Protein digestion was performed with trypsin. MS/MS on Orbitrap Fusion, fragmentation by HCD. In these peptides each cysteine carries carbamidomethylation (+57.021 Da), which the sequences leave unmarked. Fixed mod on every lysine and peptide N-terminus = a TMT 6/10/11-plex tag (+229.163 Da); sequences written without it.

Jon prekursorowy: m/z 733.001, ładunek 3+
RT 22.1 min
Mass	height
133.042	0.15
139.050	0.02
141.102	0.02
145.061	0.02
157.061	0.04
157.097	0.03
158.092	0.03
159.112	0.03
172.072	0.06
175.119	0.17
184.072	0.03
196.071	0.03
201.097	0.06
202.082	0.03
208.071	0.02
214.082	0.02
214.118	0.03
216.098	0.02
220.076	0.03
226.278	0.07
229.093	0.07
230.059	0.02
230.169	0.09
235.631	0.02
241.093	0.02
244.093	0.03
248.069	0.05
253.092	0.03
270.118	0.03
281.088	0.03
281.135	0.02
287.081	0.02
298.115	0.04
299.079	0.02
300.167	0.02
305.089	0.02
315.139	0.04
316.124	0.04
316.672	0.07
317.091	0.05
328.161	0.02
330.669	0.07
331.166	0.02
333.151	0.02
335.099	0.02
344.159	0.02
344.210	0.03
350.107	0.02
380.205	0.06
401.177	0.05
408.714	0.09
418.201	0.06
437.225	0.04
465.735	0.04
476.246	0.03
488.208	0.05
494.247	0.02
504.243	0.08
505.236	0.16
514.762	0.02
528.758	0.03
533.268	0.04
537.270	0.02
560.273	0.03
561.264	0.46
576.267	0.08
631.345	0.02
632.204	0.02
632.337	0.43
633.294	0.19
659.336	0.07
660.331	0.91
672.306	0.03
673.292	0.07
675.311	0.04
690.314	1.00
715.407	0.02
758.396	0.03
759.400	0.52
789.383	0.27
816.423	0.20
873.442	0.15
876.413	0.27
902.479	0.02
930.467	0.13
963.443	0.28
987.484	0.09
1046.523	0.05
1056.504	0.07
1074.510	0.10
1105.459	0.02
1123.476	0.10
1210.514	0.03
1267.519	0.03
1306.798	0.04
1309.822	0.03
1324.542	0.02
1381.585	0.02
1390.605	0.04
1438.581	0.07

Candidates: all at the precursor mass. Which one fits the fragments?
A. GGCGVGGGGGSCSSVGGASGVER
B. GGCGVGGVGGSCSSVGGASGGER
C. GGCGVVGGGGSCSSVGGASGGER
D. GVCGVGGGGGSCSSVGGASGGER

C = GGCGVVGGGGSCSSVGGASGGER. Per candidate, the matched b and y ions number 5 for A, 21 for B, 25 for C and 21 for D.

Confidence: 99%
Ion assignments: y8+ 690.314, b5+ 660.331, b6+ 759.400, b4+ 561.264, a5+ 632.337, y11+ 963.443, y10+ 876.413, y9+ 789.383, b7+ 816.423, y7+ 633.294, y1+ 175.119, y5+ 505.236, b8+ 873.442, Imm-C(cam) 133.042, b9+ 930.467, y12+ 1123.476, b11+ 1074.510, b10+ 987.484, intact tag 230.169, b3+ 504.243, y6+ 576.267, b11-H2O+ 1056.504, y8-NH3+ 673.292, internal GGGG 229.093, y17+ 1438.581, y4+ 418.201, internal GGG 172.072, internal SCS-H2O 317.091, a11+ 1046.523, y5-NH3+ 488.208, internal SC 248.069, y4-NH3+ 401.177, a4+ 533.268, b14-H2O+ 1390.605, y14+ 1267.519, internal GGE 244.093, y13+ 1210.514, a3+ 476.246, internal GV 157.097, y1-NH3+ 158.092, internal VGG 214.118, internal SC-CO 220.076, internal GGS-H2O 184.072, b2+ 344.210, internal GGS 202.082, y8-H2O+ 672.306, internal SC-H2O 230.059, y3-NH3+ 344.159, y15+ 1324.542, internal SCS 335.099, internal GSC-H2O 287.081, internal GS 145.061, internal GSC 305.089, y16+ 1381.585, y12-H2O+ 1105.459, internal GAS 216.098